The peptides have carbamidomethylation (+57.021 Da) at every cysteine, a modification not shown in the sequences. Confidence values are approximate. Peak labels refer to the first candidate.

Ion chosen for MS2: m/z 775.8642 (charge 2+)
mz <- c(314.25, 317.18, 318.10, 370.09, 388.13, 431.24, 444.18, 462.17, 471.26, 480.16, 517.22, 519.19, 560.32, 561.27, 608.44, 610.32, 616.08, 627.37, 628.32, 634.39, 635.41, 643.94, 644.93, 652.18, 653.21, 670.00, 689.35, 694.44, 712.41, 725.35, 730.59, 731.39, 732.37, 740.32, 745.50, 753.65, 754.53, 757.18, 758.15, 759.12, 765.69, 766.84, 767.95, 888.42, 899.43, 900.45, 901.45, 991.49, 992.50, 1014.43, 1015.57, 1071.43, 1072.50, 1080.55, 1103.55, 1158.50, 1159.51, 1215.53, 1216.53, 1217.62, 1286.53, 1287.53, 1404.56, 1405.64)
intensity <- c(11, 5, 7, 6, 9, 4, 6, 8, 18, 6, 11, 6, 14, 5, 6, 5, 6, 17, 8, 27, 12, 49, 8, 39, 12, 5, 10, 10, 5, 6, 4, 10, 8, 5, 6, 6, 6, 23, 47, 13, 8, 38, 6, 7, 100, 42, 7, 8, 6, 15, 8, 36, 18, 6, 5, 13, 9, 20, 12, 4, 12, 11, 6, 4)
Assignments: y3 +AVK = 317.18, y5 +NE = 560.32, y6 +E = 689.35, y8 +PL = 899.43, y9 +D = 1014.43, y10 +G = 1071.43, y11 +S = 1158.50, y12 +G = 1215.53, y12^2 = 608.44, y13 +A = 1286.53, y13^2 = 643.94, y14^2 +T = 694.44, b5 = 480.16, b7 +GD = 652.18, b10 +PLE = 991.49, b14 = 1404.56, b3-H2O = 318.10, b5-H2O = 462.17, b6-H2O = 519.19, p-H2O^2 = 766.84, y5 isotope = 561.27, b7 isotope = 653.21, y8 isotope = 900.45, b10 isotope = 992.50, y9 isotope = 1015.57, y10 isotope = 1072.50, y11 isotope = 1159.51, y12 isotope = 1216.53, b14 isotope = 1405.64
Best candidate: YTAGSGDPLENEAVK
Confidence: very strong
Also possible: none close
PTMs: none; Formula: C66H103N17O26; Precursor mass error: -7.8 ppm; Cleavages seen: 11 of 14; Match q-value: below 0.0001; Precursor neutral mass: 1549.714 Da

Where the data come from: Cells pelleted and boiled in SDS buffer; SDS-PAGE with six gel slices per lane; TCEP reduction, iodoacetamide alkylation, trypsin digestion; label-free HPLC-ESI-MS/MS on an LTQ Orbitrap Velos Pro. Enzymatic digestion was performed using trypsin. Which instrument? LTQ Orbitrap Velos. The fragment scans are low resolution (about ±0.5 m/z).